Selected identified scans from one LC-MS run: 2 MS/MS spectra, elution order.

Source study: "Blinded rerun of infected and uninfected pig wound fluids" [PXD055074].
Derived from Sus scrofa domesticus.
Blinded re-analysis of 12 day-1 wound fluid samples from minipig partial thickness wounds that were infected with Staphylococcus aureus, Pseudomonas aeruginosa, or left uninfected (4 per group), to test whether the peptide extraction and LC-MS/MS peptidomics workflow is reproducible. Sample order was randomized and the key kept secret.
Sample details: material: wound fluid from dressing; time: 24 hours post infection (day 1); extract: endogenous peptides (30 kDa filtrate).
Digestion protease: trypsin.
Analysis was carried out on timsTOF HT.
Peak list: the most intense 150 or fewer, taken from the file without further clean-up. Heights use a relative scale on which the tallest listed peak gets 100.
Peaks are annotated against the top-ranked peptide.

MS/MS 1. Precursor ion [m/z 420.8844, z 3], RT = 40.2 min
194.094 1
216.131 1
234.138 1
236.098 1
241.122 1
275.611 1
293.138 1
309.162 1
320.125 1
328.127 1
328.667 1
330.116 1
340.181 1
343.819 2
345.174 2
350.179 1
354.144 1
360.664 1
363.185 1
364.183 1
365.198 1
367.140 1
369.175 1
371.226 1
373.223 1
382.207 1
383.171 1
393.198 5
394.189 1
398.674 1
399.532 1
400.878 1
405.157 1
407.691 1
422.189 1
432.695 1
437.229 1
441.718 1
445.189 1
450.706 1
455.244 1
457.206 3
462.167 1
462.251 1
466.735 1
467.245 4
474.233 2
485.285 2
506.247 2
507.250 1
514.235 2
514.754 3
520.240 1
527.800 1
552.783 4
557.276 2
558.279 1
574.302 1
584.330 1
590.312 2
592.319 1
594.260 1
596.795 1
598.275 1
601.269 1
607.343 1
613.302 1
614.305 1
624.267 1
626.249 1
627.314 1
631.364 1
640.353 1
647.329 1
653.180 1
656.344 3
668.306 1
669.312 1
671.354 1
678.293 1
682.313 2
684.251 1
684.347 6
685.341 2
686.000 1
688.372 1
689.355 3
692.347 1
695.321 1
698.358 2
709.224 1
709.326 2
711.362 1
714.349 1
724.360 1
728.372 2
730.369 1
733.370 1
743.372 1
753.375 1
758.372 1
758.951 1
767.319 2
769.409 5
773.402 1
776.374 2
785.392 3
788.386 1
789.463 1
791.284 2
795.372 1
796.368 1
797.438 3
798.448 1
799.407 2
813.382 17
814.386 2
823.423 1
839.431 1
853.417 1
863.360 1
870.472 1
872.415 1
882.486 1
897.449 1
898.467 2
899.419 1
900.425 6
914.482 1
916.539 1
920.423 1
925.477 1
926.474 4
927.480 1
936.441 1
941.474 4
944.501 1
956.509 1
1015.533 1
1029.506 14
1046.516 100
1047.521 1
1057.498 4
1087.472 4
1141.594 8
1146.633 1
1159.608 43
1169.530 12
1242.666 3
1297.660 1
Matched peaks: y(2)-18 = 216.13; b(4)-18^2+ = 234.14; y(3)-18 = 345.17; y(3) = 363.19; y(4) = 462.25; y(9)^2+ = 466.74; b(4) = 485.29; y(10)-18^2+ = 514.75; y(6) = 590.31; y(7) = 647.33; b(6) = 671.35; b(7) = 728.37; y(8)-18 = 758.37; y(8) = 776.37; b(8) = 799.41; a(9) = 870.47; b(9) = 898.47; y(9)-18 = 914.48; y(10)-17 = 1029.51; y(10) = 1046.52; y(10) isotope = 1047.52; y(11)-18 = 1141.59; y(11) = 1159.61
Match: TINREGGAVESK (probable, 90%)
Mods: none
Monoisotopic mass: 1259.6470 Da
Mass error: -12.4 ppm
Share of listed intensity explained: 51%

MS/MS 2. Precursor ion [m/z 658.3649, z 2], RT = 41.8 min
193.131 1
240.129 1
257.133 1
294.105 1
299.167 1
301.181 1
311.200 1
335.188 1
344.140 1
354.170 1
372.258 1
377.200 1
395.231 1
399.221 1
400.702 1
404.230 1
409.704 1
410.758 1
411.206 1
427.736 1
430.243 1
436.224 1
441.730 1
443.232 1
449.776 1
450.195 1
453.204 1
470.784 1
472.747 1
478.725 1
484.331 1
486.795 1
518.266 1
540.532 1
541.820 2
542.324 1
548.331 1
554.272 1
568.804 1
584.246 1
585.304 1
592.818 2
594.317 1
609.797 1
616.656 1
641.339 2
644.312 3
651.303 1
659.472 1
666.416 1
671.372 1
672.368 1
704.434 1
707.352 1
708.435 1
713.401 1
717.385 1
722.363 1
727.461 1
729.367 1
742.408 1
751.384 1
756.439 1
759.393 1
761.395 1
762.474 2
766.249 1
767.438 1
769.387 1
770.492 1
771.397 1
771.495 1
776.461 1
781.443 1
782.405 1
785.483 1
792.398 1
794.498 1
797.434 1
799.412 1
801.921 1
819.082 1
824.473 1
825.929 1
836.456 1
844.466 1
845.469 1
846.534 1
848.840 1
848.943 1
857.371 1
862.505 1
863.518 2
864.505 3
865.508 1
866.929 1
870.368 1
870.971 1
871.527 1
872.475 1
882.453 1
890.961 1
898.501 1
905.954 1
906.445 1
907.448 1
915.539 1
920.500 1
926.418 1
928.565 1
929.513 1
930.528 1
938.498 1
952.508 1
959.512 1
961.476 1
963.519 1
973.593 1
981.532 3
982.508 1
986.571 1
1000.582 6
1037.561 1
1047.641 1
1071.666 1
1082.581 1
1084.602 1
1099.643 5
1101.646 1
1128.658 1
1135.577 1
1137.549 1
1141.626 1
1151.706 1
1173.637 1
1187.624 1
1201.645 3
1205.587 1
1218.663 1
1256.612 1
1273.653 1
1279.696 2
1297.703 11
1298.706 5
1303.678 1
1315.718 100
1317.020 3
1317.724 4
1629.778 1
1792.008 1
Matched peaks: y(3) = 335.19; b(8)^2+ = 441.73; b(4) = 453.20; y(10)-17^2+ = 541.82; y(10)-17^2+ isotope = 542.32; b(11)^2+ = 585.30; b(7)-18 = 751.38; y(7) = 762.47; b(7) = 769.39; y(8) = 863.52; b(8) = 882.45; b(9)-18 = 963.52; b(9) = 981.53; y(9) = 1000.58; b(10) = 1082.58; y(10) = 1099.64; parent = 1315.72
Match: SEVHTSKLVTSK (probable, 90%)
Mods: none
Monoisotopic mass: 1314.7143 Da
Mass error: +0.7 ppm
Share of listed intensity explained: 58%